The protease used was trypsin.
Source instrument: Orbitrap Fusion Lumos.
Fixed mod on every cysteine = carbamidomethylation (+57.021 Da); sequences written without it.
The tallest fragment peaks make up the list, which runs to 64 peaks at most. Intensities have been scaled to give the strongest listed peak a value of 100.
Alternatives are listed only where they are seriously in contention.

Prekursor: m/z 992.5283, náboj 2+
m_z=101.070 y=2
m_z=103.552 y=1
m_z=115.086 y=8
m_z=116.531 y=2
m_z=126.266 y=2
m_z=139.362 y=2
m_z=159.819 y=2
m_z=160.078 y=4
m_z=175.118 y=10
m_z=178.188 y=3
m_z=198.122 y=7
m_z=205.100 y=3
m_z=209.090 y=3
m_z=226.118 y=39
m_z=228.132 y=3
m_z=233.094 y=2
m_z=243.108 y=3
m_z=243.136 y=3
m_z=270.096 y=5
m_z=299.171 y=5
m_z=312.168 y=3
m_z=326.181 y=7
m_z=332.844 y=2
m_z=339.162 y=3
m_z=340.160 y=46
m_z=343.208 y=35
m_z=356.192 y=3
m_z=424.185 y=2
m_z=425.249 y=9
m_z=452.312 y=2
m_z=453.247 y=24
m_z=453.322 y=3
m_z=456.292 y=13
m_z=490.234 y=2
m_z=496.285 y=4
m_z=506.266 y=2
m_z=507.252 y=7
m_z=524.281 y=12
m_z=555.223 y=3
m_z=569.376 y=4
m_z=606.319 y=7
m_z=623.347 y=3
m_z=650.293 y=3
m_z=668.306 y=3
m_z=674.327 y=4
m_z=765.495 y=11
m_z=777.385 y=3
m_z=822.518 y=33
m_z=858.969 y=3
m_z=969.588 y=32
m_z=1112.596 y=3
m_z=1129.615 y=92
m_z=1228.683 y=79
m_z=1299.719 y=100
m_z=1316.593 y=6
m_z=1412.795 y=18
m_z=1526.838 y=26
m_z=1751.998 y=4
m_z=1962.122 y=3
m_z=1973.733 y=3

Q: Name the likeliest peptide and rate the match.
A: MTPQNLAVCFGPVLLPAR
Posterior probability: 99%

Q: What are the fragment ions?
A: Imm-Q = 101.07 | y1 = 175.12 | internal PQ-CO = 198.12 | a2 = 205.10 | internal PQ = 226.12 | internal NL = 228.13 | b2 = 233.09 | internal QN = 243.11 | internal NLA = 299.17 | y3-NH3 = 326.18 | internal PQN = 340.16 | y3 = 343.21 | internal QNL = 356.19 | internal PQNL = 453.25 | y4 = 456.29 | internal PQNLA = 524.28 | b5-NH3 = 555.22 | y5 = 569.38 | internal PQNLAV = 623.35 | b6-NH3 = 668.31 | y7 = 765.50 | y8 = 822.52 | y9 = 969.59 | y10-NH3 = 1112.60 | y10 = 1129.62 | y11 = 1228.68 | y12 = 1299.72 | y13 = 1412.80 | y14 = 1526.84

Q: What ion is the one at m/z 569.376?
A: The signal at m/z 569.376 is annotated y5: the last 5 residues (LLPAR), charge 1+.

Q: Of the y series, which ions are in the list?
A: y1, y3, y4, y5, y7, y8, y9, y10, y11, y12, y13 and y14.

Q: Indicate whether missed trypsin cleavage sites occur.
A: The peptide contains none.